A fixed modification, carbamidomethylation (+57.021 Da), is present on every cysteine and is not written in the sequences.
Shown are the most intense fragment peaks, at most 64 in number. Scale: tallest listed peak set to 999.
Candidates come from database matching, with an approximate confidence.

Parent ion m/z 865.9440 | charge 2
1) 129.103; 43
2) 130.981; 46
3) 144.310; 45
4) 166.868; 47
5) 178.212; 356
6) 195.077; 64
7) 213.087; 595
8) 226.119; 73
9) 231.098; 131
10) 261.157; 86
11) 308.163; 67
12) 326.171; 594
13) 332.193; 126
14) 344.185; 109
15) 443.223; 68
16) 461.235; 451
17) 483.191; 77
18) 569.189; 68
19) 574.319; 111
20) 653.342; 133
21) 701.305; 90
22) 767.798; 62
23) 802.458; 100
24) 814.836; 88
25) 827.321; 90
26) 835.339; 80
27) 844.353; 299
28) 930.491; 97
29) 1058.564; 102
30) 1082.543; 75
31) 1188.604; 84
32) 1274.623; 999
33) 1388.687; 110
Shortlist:
#1 ETLLSEQENLIEANK - firm
Modified residues: none
Share of listed intensity explained: 61%
Backbone bonds with an ion: 8 of 14
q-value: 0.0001
Protein: Centrosomin isoform X1 (LOC113501081, A0A7E5WBV2)
Protein positions: 485-499
Species: Trichoplusia ni
Observed mass: 1729.873 Da
Peak identities: 1274.623 -> y11, 213.087 -> b2-H2O, 326.171 -> b3-H2O, 461.235 -> y4, 231.098 -> b2, 332.193 -> y3, 574.319 -> y5, 344.185 -> b3, 930.491 -> y8, 261.157 -> y2, 443.223 -> y4-H2O, 129.103 -> y1-H2O

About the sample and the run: Species in the dataset: Spodoptera frugiperda and Trichoplusia ni. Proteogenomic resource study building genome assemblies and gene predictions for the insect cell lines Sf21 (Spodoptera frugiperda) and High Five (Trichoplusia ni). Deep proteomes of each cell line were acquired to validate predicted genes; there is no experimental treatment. Digestion of the proteins employed trypsin. The peak lists were processed by MaxQuant, which moves fragments of known charge to their 1+ m/z.